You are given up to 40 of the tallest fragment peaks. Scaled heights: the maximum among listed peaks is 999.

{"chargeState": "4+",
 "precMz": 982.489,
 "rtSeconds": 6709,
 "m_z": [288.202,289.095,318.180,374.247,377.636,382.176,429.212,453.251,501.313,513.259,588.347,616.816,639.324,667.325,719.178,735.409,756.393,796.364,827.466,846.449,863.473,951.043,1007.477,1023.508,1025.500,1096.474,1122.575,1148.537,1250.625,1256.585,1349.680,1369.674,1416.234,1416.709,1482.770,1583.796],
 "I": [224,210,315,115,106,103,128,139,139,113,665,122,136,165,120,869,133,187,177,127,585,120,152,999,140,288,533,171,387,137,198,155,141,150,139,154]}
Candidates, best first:
1. VAFYWEGNEPGETTQITYHQLLVQVC[Carbamidomethyl]QFSNVLR | good
Mods: carbamidomethylation on C26
Chemical formula: C178H264N46O53S
Theoretical neutral mass: 3925.9098 Da
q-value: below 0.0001
Species: Homo sapiens
Order not fixed by the main ion series: V1-F3, Y4-W5, N8-E9, P10-L22, N30-V31, L32-R33
Peaks accounted for:
y2 288.202
int(C[Carbamidomethyl]Q) 289.095
b3 318.180
int(AFY) 382.176
y4 501.313
y5 588.347
y10-18^2 616.816
a5 639.324
b5 667.325
y6 735.409
b6 796.364
y7-17 846.449
y7 863.473
y8 1023.508
y26^3 1025.500
b9 1096.474
y9 1122.575
y10 1250.625
y11 1349.680
y24^2 1416.234

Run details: Source species: Homo sapiens. Recorded for this sample: strain: SGBS; material: differentiating adipocytes (cells); treatment: adipogenic differentiation; extract: acetyl-lysine immunoaffinity enriched peptides. Proteolysis was carried out with trypsin. MS used: Q Exactive HF.